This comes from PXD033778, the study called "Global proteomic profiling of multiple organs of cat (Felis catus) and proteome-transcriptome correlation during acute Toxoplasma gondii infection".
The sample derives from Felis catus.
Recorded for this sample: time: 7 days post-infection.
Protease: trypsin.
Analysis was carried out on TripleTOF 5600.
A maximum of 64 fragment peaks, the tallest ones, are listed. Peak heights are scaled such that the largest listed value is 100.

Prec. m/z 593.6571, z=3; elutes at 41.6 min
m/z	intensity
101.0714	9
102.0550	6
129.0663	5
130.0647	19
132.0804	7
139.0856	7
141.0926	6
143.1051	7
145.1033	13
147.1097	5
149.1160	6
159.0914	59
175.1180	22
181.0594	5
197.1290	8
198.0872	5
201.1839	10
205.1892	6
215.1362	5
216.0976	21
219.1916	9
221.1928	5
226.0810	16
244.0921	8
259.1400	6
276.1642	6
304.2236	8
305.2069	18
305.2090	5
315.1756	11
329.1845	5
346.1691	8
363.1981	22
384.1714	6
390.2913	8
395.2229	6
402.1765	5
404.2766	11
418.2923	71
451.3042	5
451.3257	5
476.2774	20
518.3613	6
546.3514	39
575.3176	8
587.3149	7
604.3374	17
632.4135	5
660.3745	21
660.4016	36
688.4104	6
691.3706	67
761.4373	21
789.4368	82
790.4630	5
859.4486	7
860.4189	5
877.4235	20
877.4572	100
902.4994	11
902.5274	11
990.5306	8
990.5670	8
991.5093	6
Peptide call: [+304.2054]-LQNEIWSQISTR
Match probability: 99%
Alternative assignments: none
Precursor mass error: -7.6 ppm | Backbone bonds with an ion: 11 of 11 | Source protein: VWFA domain-containing protein (COL6A6, A0ABI7ZNB0) | Protein positions: 409-420 | Species: Felis catus | Stretches of unproven order: none
Fragment assignments:
101.0714	9	immonium Q
102.0550	6	immonium E
129.0663	5	?
130.0647	19	?
132.0804	7	?
139.0856	7	?
141.0926	6	?
143.1051	7	?
145.1033	13	?
147.1097	5	?
149.1160	6	?
159.0914	59	immonium W
175.1180	22	y1
181.0594	5	?
197.1290	8	?
198.0872	5	internal-SQ-H2O
201.1839	10	?
205.1892	6	?
215.1362	5	?
216.0976	21	internal-SQ
219.1916	9	?
221.1928	5	?
226.0810	16	internal-NE-H2O
244.0921	8	internal-NE
259.1400	6	y2-NH3
276.1642	6	y2
304.2236	8	?
305.2069	18	?
305.2090	5	intact tag
315.1756	11	?
329.1845	5	?
346.1691	8	y3-NH3
363.1981	22	y3
384.1714	6	?
390.2913	8	?
395.2229	6	?
402.1765	5	internal-WSQ
404.2766	11	?
418.2923	71	b1
451.3042	5	?
451.3257	5	?
476.2774	20	y4
518.3613	6	a2
546.3514	39	b2
575.3176	8	?
587.3149	7	y5-NH3
604.3374	17	y5
632.4135	5	a3
660.3745	21	?
660.4016	36	b3
688.4104	6	?
691.3706	67	y6
761.4373	21	a4
789.4368	82	b4
790.4630	5	?
859.4486	7	y7-H2O
860.4189	5	y7-NH3
877.4235	20	?
877.4572	100	y7
902.4994	11	?
902.5274	11	b5
990.5306	8	y8
990.5670	8	?
991.5093	6	?